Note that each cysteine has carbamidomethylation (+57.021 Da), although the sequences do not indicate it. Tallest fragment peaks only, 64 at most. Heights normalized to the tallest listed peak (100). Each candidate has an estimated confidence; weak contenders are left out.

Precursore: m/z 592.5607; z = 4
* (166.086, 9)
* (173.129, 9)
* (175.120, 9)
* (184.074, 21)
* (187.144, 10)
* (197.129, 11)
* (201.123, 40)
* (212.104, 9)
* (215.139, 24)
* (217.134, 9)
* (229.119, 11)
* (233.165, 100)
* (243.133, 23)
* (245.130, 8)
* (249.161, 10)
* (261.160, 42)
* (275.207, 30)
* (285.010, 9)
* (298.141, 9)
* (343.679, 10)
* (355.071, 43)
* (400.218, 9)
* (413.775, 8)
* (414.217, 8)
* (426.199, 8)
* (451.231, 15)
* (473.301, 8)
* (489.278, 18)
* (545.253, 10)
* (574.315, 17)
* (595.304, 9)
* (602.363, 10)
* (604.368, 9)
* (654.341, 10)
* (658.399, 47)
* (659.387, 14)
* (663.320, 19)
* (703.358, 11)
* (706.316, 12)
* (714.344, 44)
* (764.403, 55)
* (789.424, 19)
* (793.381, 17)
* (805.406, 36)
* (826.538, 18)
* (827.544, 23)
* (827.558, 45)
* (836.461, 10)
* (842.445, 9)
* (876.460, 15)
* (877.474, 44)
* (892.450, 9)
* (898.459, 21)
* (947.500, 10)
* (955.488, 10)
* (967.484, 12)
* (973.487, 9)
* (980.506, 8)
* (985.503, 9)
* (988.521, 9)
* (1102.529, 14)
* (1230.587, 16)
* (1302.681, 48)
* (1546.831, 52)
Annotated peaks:
275.207 y2
604.368 y5
764.403 y6
877.474 y7
1302.681 y11
980.506 y16(2+)
261.160 b2
988.521 y8-NH3
1102.529 b18-NH3(2+)
233.165 a2
298.141 PAE internal
414.217 HYL internal
426.199 PAEQ internal
545.253 PFHY internal
Putative IDs:
1) FLFPFHYLPAEQLCTIDKK, 0.90
Mods: only the fixed ones | Calculated monoisotopic mass: 2366.2133 Da | Explained intensity: 32% | Bonds covered: 7 of 18 | Precursor neutral mass: 2366.214 Da | Residues whose order the peaks leave open: F1-L2, P4-L8, P9-Q12, T15-D17

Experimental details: The sample originates from Danio rerio. The digestion used trypsin. Acquisition was done on Q Exactive HF. Note that fragments of known charge are reported as if singly charged.